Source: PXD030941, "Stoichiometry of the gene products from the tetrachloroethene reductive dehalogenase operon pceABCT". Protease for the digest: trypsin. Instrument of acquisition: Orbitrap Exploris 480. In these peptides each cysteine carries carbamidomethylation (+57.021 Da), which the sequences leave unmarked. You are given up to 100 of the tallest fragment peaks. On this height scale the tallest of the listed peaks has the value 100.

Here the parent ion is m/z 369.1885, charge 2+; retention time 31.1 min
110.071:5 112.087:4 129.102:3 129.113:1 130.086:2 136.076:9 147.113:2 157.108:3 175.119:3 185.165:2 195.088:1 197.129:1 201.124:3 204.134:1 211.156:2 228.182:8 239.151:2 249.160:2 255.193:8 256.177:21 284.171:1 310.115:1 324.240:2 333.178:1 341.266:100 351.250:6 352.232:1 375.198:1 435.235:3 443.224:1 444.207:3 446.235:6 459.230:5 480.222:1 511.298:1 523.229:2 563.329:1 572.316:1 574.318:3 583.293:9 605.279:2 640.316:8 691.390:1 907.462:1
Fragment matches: {"Imm-H": 110.071, "Imm-R-NH3": 112.087, "Imm-R": 129.113, "y_1-H2O": 157.108, "y_1": 175.119, "y_3": 375.198, "y_4": 446.235, "y_5": 583.293, "y_6": 640.316}
Interpretation: PGHAAER
How sure: 0.90
PTMs: none | Elemental formula: C30H48N12O10 | Intensity explained: 16% | Bonds covered: 5 of 6 | Precursor neutral mass: 736.362 Da